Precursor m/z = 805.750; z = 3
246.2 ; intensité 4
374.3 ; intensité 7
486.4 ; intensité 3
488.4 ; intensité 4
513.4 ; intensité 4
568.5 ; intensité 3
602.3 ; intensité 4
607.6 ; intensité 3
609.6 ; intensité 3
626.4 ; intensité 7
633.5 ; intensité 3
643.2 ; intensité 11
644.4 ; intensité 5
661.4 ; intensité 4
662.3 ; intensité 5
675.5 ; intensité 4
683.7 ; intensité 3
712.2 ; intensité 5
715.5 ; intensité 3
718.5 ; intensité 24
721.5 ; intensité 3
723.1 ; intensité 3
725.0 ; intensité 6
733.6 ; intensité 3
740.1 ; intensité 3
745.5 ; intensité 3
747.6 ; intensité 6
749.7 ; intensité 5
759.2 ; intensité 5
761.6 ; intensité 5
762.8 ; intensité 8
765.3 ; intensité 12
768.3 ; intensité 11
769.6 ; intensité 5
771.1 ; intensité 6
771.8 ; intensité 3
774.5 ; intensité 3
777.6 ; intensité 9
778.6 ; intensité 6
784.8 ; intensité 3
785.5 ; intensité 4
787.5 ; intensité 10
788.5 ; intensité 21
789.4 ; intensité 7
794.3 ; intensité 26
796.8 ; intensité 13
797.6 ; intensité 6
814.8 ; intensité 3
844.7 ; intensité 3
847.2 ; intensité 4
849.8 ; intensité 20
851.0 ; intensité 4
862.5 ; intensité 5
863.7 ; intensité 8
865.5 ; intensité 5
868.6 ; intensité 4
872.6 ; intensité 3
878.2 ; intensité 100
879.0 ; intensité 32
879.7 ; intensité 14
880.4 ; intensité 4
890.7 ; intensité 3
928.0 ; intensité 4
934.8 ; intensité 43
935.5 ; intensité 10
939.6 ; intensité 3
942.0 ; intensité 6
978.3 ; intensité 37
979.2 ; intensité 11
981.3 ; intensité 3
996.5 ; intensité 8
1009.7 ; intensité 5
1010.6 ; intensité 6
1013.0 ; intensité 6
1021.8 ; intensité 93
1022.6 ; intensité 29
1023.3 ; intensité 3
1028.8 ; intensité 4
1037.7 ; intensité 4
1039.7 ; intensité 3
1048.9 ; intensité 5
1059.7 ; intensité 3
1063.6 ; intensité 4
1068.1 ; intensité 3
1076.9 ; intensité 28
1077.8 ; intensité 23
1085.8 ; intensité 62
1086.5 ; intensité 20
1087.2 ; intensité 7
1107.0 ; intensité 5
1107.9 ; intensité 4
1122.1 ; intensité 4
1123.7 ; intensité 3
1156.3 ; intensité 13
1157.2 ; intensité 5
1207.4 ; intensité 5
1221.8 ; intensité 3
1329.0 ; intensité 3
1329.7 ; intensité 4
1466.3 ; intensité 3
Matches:
1. NMQSSIGFDLTALNEILAHNVK (99%)
Chemical formula: C105H171N29O34S | Theoretical neutral mass: 2414.2264 Da | Measured neutral mass: 2414.228 Da | Order not fixed by the main ion series: N1-Q3, D9-T11, A12-E15, A18-K22
Fragment matches:
374.3  b3
568.5  y5
643.2  b6-H2O
661.4  b6
718.5  y13++ or b7
777.6  y7-NH3
778.6  y7-NH3 iso1
794.3  y7
849.8  y15++
865.5  b8
878.2  y16++
934.8  y17++
978.3  y18++
1021.8  y19++
1085.8  y20++ or b20++
1221.8  y11

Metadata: Species in the dataset: Bathymodiolus thermophilus and Bathymodiolus azoricus. Recorded for this sample: material: gill tissue. Proteins were cut into peptides with trypsin. Fragment tolerance: 0.5 m/z.